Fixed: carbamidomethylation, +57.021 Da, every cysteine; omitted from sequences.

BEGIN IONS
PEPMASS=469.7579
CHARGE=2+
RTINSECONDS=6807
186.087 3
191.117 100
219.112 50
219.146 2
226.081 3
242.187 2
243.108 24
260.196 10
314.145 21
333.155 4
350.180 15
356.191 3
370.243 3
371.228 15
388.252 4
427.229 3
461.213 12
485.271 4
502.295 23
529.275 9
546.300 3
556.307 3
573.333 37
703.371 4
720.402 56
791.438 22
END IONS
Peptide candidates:
- FAFANQLK, confident
PTMs: none | Formula: C45H67N11O11 | Mass error: -1.0 ppm | Share of listed intensity explained: 93% | Bonds covered: 6 of 7 | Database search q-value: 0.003
Annotation: {"186.087": "internal-AN", "191.117": "a(2)", "219.112": "b(2)", "242.187": "y(2)-H2O", "243.108": "internal-NQ", "260.196": "y(2)", "314.145": "internal-ANQ", "333.155": "internal-FAN", "356.191": "internal-NQL", "370.243": "y(3)-H2O", "371.228": "y(3)-NH3", "388.252": "y(3)", "427.229": "internal-ANQL", "461.213": "internal-FANQ", "485.271": "y(4)-NH3", "502.295": "y(4)", "556.307": "y(5)-NH3", "573.333": "y(5)", "703.371": "y(6)-NH3", "720.402": "y(6)", "791.438": "y(7)"}

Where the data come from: Experimental condition: organism: Trichodesmium; material: colonies of mixed morphology; setting: open ocean surface, subtropical Atlantic; extract: SDS protein extract, tryptic digest. Cleaved with trypsin. Acquisition was done on Q Exactive HF.